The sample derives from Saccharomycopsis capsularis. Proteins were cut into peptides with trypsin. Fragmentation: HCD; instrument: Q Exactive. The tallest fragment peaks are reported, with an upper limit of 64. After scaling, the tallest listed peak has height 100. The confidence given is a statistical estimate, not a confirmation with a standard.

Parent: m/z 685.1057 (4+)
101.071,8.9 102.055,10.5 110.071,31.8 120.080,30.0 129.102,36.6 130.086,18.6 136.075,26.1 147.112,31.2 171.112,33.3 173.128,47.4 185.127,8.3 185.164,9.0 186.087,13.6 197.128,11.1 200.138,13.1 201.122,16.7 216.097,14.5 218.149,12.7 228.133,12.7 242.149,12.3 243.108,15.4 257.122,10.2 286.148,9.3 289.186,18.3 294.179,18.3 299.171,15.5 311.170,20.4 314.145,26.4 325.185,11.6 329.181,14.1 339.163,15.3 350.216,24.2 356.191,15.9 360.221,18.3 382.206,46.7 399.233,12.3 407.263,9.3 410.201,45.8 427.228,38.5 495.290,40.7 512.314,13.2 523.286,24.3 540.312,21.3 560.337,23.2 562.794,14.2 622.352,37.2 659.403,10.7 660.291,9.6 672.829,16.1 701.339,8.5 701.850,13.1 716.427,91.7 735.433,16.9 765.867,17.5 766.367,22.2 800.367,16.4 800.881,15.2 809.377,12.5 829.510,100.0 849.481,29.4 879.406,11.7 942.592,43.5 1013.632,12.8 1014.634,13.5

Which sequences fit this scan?
VLHIDRQDFYGGESASLNLSQLFK
Probability correct: 0.99
Not ruled out: none in contention

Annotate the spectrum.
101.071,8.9 [imm. Q] 102.055,10.5 [imm. E] 110.071,31.8 [imm. H] 120.080,30.0 [imm. F] 129.102,36.6 [y1-H2O] 130.086,18.6 [y1-NH3] 136.075,26.1 [imm. Y] 147.112,31.2 [y1] 171.112,33.3 [unassigned] 173.128,47.4 [unassigned] 185.127,8.3 [unassigned] 185.164,9.0 [a2] 186.087,13.6 [unassigned] 197.128,11.1 [unassigned] 200.138,13.1 [unassigned] 201.122,16.7 [unassigned] 216.097,14.5 [unassigned] 218.149,12.7 [unassigned] 228.133,12.7 [unassigned] 242.149,12.3 [unassigned] 243.108,15.4 [unassigned] 257.122,10.2 [unassigned] 286.148,9.3 [unassigned] 289.186,18.3 [unassigned] 294.179,18.3 [y2] 299.171,15.5 [unassigned] 311.170,20.4 [internal-LSQ-H2O] 314.145,26.4 [unassigned] 325.185,11.6 [unassigned] 329.181,14.1 [internal-LSQ] 339.163,15.3 [unassigned] 350.216,24.2 [b3] 356.191,15.9 [unassigned] 360.221,18.3 [unassigned] 382.206,46.7 [unassigned] 399.233,12.3 [unassigned] 407.263,9.3 [y3] 410.201,45.8 [unassigned] 427.228,38.5 [unassigned] 495.290,40.7 [unassigned] 512.314,13.2 [unassigned] 523.286,24.3 [unassigned] 540.312,21.3 [unassigned] 560.337,23.2 [unassigned] 562.794,14.2 [b9^2+] 622.352,37.2 [y5] 659.403,10.7 [unassigned] 660.291,9.6 [unassigned] 672.829,16.1 [b11^2+] 701.339,8.5 [b12^2+] 701.850,13.1 [unassigned] 716.427,91.7 [unassigned] 735.433,16.9 [y6] 765.867,17.5 [b13^2+] 766.367,22.2 [b13^2+ isotope] 800.367,16.4 [b14-H2O^2+] 800.881,15.2 [unassigned] 809.377,12.5 [b14^2+] 829.510,100.0 [unassigned] 849.481,29.4 [y7] 879.406,11.7 [b16-H2O^2+] 942.592,43.5 [unassigned] 1013.632,12.8 [unassigned] 1014.634,13.5 [unassigned]
Probably mixed in: LGANAILGVSLAAAK, 2+, precursor 684.91. Ions: b2 171.112, y2 218.149, b3 242.149, y3 289.186, b4 356.191, y4 360.221, b5 427.228, b6 540.312, y6 560.337, y7 659.403, y8 716.427, y9 829.510, y10 942.592, y11 1013.632